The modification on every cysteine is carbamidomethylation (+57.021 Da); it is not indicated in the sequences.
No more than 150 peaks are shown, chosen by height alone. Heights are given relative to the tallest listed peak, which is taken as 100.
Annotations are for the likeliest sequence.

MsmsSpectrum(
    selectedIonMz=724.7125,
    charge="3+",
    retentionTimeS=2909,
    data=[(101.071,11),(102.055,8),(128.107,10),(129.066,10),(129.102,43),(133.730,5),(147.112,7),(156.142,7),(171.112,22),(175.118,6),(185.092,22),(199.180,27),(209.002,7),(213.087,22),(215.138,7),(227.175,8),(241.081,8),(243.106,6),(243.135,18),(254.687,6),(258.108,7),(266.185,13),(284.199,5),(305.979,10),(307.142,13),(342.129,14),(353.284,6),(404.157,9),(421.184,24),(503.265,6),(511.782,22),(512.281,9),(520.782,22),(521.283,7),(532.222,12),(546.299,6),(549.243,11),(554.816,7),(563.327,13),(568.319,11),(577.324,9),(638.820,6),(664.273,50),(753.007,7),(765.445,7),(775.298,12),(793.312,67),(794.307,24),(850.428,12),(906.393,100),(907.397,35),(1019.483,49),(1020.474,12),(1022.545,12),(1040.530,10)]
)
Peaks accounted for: y1 +K 147.112, y2 +C 307.142, y3 +N 421.184, y4 +Q 549.243, y5 +D 664.273, y6 +E 793.312, y7 +L 906.393, y8 +I 1019.483, b2 +(ac)-LK 284.199, b8^2 520.782, b9^2 +I 577.324, y1-H2O 129.102, y3-NH3 404.157, y4-NH3 532.222, y6-H2O 775.298, b2-H2O 266.185, b6-H2O 765.445, b8-H2O 1022.545, b8-H2O^2 511.782, b9-H2O^2 568.319, a1 128.107, int II-CO 199.180, int LE-CO 215.138, int II 227.175, int QN 243.106, int LE 243.135, int EQ 258.108, immonium Q 101.071, immonium E 102.055, b8-H2O^2 iso1 512.281, b8^2 iso1 521.283, y7 iso1 907.397
Candidate: (ac)-LKKLEEEQIILEDQNCK
Confidence: 0.85
Next best: none of these, 0.15
Modified residues: acetylation on the N-terminus
Chemical formula: C93H158N24O33S
Calculated monoisotopic mass: 2171.1144 Da
Mass error: +0.6 ppm
Intensity explained: 72%
Bond coverage: 10 of 16
Protein match: Myosin-9 (MYH9, P35579)
Protein positions: 973-989
Organism: Homo sapiens

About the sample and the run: The analysed material came from Homo sapiens. Experimental condition: run type: fraction series; material: kidney cortex biopsy, pooled; fraction: gel slice 04. For digestion, trypsin was used. These spectra were measured on Q Exactive HF.